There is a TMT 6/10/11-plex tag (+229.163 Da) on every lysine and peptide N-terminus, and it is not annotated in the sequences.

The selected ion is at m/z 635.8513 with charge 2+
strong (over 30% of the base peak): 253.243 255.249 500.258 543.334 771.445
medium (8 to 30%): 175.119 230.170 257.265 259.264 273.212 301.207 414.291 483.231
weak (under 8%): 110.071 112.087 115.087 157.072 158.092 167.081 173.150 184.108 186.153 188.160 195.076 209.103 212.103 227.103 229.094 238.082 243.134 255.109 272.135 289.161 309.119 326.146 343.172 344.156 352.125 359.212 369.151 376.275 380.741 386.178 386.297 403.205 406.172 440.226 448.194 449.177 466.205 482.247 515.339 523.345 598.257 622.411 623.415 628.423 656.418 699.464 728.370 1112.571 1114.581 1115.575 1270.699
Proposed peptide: ALEIDPNNR [99%]
Molecular formula: C51[13C]4H92N15[15N]O18
Calculated mass: 1269.6880 Da
Intensity explained: 65%
Backbone bonds with an ion: 8 of 8
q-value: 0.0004
Taxon: Pisum sativum
Annotation:
ion	m/z
imm R-NH3	112.087
y1-NH3+	158.092
y1+	175.119
int. PN-CO	184.108
int. PN	212.103
int. NN	229.094
tag ion	230.170
int. LE	243.134
y2-NH3+	272.135
a1+	273.212
y2+	289.161
b1+	301.207
int. PNN	326.146
y3-NH3+	386.178
a2+	386.297
y3+	403.205
b2+	414.291
y4-H2O+	482.247
y4-NH3+	483.231
y4+	500.258
a3+	515.339
b3+	543.334
y5-NH3+	598.257
a4+	628.423
b4+	656.418
y6+	728.370
b5+	771.445
p+	1270.699

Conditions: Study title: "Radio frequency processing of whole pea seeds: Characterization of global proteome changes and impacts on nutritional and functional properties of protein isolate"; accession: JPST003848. This one is from Lathyrus oleraceus subsp. oleraceus. Digest: trypsin. Spectra from Q Exactive.